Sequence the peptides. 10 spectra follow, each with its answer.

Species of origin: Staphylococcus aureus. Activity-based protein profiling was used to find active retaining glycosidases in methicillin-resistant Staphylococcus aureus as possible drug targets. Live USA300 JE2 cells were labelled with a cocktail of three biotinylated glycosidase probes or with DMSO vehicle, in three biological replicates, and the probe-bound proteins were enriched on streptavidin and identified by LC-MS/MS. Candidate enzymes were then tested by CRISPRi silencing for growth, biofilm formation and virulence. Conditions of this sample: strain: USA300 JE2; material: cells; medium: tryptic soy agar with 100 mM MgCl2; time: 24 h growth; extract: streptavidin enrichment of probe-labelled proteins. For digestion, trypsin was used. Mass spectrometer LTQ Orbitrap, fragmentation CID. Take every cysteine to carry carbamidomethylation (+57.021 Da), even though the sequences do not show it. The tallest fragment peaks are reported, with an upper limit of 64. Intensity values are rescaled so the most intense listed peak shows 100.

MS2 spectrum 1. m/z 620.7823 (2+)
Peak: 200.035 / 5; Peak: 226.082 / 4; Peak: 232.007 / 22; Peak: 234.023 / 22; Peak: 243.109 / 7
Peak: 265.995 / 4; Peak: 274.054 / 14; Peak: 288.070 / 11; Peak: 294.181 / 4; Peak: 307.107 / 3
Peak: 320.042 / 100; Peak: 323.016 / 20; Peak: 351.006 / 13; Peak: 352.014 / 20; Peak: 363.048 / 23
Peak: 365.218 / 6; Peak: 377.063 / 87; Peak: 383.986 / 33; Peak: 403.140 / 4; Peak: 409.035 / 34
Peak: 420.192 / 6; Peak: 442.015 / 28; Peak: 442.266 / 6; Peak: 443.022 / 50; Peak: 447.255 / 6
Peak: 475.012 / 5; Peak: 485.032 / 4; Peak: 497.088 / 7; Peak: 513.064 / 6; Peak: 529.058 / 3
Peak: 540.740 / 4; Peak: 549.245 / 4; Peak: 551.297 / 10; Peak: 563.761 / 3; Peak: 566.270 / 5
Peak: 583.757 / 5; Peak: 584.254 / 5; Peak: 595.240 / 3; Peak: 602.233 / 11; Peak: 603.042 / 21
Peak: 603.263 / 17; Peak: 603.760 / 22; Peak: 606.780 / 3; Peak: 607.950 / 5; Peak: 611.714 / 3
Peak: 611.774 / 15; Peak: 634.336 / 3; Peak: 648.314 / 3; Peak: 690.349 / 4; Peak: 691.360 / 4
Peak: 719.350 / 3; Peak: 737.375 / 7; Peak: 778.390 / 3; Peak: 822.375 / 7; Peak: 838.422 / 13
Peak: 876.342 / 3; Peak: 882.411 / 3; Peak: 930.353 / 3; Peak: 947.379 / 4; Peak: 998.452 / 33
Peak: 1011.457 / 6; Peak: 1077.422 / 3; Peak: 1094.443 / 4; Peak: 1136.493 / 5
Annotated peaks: 294.181: y_2, 365.218: y_3, 551.297: y_4, 737.375: y_5, 838.422: y_6, 998.452: y_7, 563.761: y_8++, 243.109: b_2, 403.140: b_3, 876.342: b_6, 947.379: b_7, 1094.443: b_8, 226.082: b_2-NH3, 930.353: b_7-NH3, 1077.422: b_8-NH3, 611.774: prec-H2O++
Match: NQCTWWAFK, confident
Elemental formula: C58H77N15O14S
Precursor mass error: +0.4 ppm
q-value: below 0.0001
Residues whose order the peaks leave open: none

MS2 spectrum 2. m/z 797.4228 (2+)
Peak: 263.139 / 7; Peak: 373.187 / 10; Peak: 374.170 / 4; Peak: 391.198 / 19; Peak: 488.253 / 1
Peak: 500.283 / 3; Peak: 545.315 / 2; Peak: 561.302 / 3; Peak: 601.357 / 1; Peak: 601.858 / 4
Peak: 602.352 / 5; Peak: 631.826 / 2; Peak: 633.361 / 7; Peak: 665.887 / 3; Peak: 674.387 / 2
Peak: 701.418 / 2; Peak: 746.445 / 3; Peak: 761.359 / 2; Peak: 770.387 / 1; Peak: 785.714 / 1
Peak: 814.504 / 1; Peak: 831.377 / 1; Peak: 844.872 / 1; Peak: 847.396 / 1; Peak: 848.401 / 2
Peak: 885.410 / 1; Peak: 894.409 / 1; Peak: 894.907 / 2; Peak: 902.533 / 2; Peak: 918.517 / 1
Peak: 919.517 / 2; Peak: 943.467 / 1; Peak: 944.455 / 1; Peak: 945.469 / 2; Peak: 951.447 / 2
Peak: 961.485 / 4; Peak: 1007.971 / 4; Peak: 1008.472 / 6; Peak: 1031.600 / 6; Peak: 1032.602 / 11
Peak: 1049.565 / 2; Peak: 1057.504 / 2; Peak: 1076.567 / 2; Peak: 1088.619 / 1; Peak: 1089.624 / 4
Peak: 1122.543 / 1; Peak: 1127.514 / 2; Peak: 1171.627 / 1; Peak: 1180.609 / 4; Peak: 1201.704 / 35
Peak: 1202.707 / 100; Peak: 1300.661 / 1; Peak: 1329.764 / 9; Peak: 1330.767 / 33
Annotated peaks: 633.361: y_5, 746.445: y_6, 902.533: y_8, 1049.565: y_9, 1180.609: y_10, 848.401: b_8, 961.485: b_9, 1171.627: b_11, 1300.661: b_12, 631.826: y_11-NH3++, 831.377: b_8-NH3, 943.467: b_9-H2O, 944.455: b_9-NH3
Match: SNLVMM(ox)GVLPLEFK, fairly confident
Elemental formula: C72H120N16O20S2
Precursor mass error: +0.3 ppm
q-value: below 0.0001
Residues whose order the peaks leave open: S1-V4, G7-V8, P10-L11, F13-K14

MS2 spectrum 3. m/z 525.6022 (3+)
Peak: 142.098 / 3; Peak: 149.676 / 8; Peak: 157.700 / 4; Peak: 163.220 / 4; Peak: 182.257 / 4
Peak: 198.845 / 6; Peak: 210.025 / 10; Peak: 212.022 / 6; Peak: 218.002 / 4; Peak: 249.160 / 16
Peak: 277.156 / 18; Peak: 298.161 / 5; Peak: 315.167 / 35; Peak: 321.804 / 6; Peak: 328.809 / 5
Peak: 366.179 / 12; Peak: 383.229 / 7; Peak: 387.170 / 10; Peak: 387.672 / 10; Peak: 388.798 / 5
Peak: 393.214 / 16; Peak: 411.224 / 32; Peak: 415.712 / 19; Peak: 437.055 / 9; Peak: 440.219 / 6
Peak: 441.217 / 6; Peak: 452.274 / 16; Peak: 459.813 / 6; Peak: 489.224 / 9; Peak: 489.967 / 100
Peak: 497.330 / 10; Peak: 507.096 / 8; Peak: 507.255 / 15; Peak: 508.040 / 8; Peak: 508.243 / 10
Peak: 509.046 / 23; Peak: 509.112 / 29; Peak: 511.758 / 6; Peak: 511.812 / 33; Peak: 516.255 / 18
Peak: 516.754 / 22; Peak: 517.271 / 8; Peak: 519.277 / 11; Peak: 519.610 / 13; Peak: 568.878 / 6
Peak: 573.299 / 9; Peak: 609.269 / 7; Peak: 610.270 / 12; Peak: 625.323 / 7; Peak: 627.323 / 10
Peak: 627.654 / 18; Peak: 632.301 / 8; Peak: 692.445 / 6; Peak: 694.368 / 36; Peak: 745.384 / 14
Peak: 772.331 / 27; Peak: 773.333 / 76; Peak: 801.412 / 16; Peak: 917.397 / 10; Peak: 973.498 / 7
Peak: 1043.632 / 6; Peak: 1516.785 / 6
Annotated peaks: 517.271: y_4, 632.301: y_5, 745.384: y_6, 973.498: y_8, 489.224: b_4, 366.179: b_6++, 415.712: b_7++
Match: HDVHIEVIDQQNK, fairly confident
Elemental formula: C67H107N21O23
Precursor mass error: -0.1 ppm
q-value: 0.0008
Residues whose order the peaks leave open: H1-H4, Q10-K13

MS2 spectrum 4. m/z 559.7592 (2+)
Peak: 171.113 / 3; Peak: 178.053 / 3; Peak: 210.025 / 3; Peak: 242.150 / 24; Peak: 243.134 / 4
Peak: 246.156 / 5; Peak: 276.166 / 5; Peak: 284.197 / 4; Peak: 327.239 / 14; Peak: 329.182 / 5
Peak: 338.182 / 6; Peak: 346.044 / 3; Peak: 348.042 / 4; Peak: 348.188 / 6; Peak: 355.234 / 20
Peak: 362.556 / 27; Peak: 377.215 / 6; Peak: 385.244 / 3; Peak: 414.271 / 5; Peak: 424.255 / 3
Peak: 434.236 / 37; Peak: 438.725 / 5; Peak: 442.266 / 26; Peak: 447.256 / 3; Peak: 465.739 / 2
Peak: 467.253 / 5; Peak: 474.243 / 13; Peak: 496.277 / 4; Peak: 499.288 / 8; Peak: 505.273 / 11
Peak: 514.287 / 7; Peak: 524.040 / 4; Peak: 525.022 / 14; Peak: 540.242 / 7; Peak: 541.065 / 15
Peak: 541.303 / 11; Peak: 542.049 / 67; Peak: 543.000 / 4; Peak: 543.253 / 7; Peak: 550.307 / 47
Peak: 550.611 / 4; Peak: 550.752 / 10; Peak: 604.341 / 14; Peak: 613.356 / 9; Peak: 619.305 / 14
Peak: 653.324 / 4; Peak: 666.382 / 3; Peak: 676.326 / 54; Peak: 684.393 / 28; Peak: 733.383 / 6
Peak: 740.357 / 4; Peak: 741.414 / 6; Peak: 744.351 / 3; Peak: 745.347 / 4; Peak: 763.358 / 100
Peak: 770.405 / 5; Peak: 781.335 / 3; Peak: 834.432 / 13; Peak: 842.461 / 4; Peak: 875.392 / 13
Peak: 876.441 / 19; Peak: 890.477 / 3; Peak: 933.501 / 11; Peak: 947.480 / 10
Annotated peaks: 338.182: y_2, 540.242: y_4, 653.324: y_5, 740.357: y_6, 781.335: b_8, 550.752: prec-H2O++
Match: YGGTSISDYR, fairly confident
Elemental formula: C48H71N13O18
Precursor mass error: -0.1 ppm
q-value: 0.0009
Residues whose order the peaks leave open: Y1-T4, S7-D8, Y9-R10

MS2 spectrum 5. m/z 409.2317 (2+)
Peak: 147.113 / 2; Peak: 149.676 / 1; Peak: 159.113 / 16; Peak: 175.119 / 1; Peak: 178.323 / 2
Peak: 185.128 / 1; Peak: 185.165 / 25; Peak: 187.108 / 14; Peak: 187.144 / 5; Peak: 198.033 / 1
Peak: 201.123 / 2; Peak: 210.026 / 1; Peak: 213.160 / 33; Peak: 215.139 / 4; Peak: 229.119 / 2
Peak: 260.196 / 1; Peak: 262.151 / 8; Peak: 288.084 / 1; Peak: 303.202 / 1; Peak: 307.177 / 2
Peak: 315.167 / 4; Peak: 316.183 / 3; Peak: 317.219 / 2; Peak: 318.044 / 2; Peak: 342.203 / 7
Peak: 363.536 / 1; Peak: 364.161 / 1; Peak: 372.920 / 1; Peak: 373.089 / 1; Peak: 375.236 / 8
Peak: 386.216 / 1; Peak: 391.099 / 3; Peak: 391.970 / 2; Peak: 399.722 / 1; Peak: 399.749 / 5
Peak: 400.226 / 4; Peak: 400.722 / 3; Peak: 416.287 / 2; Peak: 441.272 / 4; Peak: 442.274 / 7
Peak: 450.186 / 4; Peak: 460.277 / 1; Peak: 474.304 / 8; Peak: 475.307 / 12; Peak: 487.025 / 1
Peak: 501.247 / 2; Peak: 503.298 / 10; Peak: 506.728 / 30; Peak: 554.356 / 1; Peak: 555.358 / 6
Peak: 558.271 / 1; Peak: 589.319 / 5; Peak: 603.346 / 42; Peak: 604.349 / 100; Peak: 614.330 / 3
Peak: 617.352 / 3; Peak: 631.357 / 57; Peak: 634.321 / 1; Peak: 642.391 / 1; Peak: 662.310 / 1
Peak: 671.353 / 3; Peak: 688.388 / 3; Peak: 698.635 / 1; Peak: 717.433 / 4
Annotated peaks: 147.113: y_1, 260.196: y_2, 317.219: y_3, 503.298: y_4, 631.357: y_5, 316.183: y_5++, 187.108: b_2, 315.167: b_3, 501.247: b_4, 558.271: b_5, 671.353: b_6, 614.330: y_5-NH3, 159.113: a_2, 400.226: prec-H2O++, 400.722: prec-NH3++
Match: SVQWGIK, fairly confident
Elemental formula: C38H60N10O10
Precursor mass error: -0.7 ppm
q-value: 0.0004
Residues whose order the peaks leave open: S1-V2

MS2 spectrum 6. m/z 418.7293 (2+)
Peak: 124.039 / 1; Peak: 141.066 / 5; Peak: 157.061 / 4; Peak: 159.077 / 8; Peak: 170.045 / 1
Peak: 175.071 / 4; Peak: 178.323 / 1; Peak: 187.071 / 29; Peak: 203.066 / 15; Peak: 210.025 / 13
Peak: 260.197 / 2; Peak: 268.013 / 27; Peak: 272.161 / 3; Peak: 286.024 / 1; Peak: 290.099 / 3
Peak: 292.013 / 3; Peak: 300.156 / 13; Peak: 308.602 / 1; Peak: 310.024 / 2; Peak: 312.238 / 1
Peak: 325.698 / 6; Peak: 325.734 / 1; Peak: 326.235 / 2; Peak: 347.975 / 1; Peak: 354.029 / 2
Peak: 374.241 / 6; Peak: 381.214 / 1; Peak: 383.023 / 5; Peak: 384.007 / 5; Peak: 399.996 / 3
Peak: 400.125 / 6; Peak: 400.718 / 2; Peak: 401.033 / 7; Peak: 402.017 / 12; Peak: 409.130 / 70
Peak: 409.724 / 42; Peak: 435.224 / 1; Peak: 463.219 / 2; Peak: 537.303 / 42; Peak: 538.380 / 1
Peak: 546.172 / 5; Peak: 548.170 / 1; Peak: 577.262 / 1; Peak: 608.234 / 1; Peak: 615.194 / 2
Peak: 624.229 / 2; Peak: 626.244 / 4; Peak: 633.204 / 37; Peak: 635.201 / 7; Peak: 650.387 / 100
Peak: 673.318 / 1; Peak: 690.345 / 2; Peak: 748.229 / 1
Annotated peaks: 260.197: y_2, 374.241: y_3, 537.303: y_4, 650.387: y_5, 325.698: y_5++, 187.071: b_2, 300.156: b_3, 463.219: b_4, 577.262: b_5, 690.345: b_6, 381.214: y_6-H2O++, 673.318: b_6-NH3, 159.077: a_2, 272.161: a_3, 435.224: a_4, 409.724: prec-H2O++
Match: GELYNIK, confident
Elemental formula: C38H61N9O12
Precursor mass error: +0.1 ppm
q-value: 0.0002
Residues whose order the peaks leave open: G1-E2

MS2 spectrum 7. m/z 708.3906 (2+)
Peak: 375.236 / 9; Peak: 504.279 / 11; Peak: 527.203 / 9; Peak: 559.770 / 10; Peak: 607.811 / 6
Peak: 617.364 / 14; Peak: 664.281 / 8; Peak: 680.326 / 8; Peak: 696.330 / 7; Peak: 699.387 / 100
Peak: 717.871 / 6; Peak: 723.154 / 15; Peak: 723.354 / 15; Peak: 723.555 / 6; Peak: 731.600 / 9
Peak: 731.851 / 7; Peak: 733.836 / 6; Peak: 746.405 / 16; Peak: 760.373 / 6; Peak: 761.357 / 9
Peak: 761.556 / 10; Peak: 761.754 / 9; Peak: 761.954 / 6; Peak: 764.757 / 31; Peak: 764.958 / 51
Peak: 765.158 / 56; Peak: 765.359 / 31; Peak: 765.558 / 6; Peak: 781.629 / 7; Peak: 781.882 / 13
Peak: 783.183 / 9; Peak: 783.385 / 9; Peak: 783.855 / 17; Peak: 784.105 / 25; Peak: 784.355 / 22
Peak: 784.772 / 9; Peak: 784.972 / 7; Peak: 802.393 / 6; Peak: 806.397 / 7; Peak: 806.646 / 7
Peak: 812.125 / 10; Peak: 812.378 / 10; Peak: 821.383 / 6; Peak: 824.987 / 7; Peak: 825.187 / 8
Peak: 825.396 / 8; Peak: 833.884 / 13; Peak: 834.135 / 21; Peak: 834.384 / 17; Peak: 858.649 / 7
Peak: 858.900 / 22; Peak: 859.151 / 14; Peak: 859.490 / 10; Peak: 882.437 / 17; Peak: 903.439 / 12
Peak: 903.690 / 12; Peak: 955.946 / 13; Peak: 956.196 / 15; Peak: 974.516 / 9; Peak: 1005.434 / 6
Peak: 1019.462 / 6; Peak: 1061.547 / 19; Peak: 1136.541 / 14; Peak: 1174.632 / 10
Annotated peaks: 375.236: y_3, 504.279: y_4, 617.364: y_5, 746.405: y_6, 859.490: y_7, 974.516: y_8, 1061.547: y_9, 1174.632: y_10, 699.387: prec-H2O++
Match: QLLSDLELESLR, confident
Elemental formula: C61H106N16O22
Precursor mass error: -0.1 ppm
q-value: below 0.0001
Residues whose order the peaks leave open: Q1-L2, S10-R12

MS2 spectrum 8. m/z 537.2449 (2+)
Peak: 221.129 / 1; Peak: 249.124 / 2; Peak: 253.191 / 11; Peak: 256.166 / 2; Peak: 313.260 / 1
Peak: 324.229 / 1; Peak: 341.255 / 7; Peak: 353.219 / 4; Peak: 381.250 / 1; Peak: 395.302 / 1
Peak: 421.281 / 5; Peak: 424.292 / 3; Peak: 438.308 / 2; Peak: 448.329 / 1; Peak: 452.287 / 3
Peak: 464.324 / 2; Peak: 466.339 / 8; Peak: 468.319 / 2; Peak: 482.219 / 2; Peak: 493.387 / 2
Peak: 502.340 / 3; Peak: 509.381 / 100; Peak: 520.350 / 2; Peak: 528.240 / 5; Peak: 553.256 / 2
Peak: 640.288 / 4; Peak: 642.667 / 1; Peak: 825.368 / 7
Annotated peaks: 482.219: y_3, 553.256: y_4, 640.288: y_5, 825.368: y_7, 249.124: b_2, 221.129: a_2, 528.240: prec-H2O++
Match: FTGQSACFR, fairly confident
Elemental formula: C46H68N14O14S
Precursor mass error: -0.7 ppm
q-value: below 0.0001
Residues whose order the peaks leave open: F1-T2, G3-Q4, C7-R9

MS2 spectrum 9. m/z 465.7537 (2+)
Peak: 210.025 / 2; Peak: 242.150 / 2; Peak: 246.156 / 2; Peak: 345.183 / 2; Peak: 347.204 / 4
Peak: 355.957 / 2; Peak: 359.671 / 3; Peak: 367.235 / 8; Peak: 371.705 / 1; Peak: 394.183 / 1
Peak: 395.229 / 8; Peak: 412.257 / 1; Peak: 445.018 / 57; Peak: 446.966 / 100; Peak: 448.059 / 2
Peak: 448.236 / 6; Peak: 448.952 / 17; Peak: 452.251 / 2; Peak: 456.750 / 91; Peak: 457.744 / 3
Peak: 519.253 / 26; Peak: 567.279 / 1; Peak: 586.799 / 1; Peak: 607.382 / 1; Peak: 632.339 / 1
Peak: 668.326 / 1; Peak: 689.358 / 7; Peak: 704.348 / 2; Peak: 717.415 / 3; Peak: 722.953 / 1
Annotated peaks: 246.156: y_2, 347.204: y_3, 519.253: y_5, 632.339: y_6, 689.358: y_7, 345.183: y_7++, 242.150: b_2, 412.257: b_4, 395.229: b_4-NH3, 452.251: b_5-NH3, 567.279: b_6-NH3, 668.326: b_7-NH3, 456.750: prec-H2O++
Match: QLGLGDTAR, confident
Elemental formula: C38H67N13O14
Precursor mass error: -0.2 ppm
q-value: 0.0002
Residues whose order the peaks leave open: Q1-L2, G5-D6, A8-R9

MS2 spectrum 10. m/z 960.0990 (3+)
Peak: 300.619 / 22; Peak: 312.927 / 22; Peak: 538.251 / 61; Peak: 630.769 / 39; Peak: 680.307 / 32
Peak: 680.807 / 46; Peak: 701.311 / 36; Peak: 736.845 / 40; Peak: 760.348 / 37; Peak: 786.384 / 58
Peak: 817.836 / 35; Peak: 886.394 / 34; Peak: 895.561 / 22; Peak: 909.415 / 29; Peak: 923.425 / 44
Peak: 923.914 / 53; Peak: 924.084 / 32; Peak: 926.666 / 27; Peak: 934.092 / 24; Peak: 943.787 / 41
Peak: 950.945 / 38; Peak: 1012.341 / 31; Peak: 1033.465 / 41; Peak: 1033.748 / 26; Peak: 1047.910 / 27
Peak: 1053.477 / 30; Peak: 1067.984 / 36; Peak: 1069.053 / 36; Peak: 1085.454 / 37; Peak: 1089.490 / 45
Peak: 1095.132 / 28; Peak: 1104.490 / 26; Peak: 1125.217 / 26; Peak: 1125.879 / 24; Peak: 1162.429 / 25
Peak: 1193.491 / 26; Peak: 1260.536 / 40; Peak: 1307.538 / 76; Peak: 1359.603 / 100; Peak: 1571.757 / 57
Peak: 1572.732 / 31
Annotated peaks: 538.251: y_4, 886.394: y_7, 1033.465: y_8, 1193.491: y_9, 1307.538: y_10, 760.348: y_12++, 1089.490: y_18++, 701.311: b_8, 1260.536: b_13, 1359.603: b_14, 1571.757: b_16, 950.945: y_16-NH3++
Match: MGQGAGQAMEDAIVLVNCFNAYDFEK, fairly confident
Elemental formula: C124H188N32O41S3
Precursor mass error: -0.7 ppm
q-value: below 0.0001
Residues whose order the peaks leave open: M1-A8, M9-I13, L15-V16, N20-Y22, D23-K26